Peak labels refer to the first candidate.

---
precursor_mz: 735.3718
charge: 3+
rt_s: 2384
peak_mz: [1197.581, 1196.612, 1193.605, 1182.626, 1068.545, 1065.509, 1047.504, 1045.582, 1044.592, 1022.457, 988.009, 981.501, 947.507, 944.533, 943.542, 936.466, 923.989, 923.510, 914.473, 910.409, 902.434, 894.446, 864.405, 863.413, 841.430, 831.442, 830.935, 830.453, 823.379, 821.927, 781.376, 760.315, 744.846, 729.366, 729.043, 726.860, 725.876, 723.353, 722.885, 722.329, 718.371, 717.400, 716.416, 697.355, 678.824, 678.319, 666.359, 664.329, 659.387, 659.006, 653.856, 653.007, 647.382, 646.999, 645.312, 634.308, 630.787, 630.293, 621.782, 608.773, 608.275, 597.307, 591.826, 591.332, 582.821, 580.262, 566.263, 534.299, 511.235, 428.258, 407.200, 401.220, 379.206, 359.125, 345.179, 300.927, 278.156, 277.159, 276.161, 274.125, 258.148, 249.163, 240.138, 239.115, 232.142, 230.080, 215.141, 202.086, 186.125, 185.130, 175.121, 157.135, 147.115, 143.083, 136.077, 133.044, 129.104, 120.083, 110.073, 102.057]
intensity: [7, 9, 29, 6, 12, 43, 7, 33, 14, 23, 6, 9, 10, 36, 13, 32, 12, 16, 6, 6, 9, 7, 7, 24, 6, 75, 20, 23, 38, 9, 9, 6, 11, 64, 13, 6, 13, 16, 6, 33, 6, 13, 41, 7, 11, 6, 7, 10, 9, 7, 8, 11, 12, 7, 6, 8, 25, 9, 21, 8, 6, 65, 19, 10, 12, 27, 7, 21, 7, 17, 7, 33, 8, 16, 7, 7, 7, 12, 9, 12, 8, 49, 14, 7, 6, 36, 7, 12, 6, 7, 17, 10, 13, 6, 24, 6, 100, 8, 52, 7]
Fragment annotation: 175.121 y(1)+, 232.142 y(2)+, 659.387 y(7)+, 716.416 y(8)+, 831.442 y(9)+, 944.533 y(10)+, 1045.582 y(11)+, 1182.626 y(12)+, 591.826 y(12)++, 722.885 y(14)++, 830.935 y(16)++, 988.009 y(19)++, 659.006 y(19)+++, 697.355 y(20)+++, 230.080 b(2)+, 359.125 b(3)+, 760.315 b(7)+, 1022.457 b(9)+, 580.262 b(10)++, 630.787 b(11)++, 744.846 b(13)++, 582.821 y(12)-H2O++, 821.927 y(16)-H2O++, 914.473 y(18)-H2O++, 621.782 b(11)-H2O++, 678.319 b(12)-H2O++, 678.824 b(12)-NH3++, 202.086 a(2)+, 729.366 parent-H2O+++, 240.138 int(SGL-H2O), 258.148 int(SGL), 345.179 int(KTD), 102.057 Imm-E, 110.073 Imm-H, 136.077 Imm-Y
Candidate: NDEGKTDYVHTLN[Deamidated]GSGLAVGR - near certain
PTMs: deamidation on N13; Formula: C92H146N28O35; Calculated monoisotopic mass: 2203.0505 Da; Mass error: +19.5 ppm; Share of listed intensity explained: 41%; Source protein: Serine--tRNA ligase (serS, A0AAW8RA39); Residues: 370-390; Observed mass: 2203.094 Da; Residues the ladder does not order: G4-K5, T6-D7, Y8-V9, S15-V19

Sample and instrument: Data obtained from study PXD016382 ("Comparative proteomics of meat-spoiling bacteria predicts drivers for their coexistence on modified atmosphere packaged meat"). The proteins were cleaved with trypsin. Mass spectrometer Q Exactive HF-X, fragmentation HCD.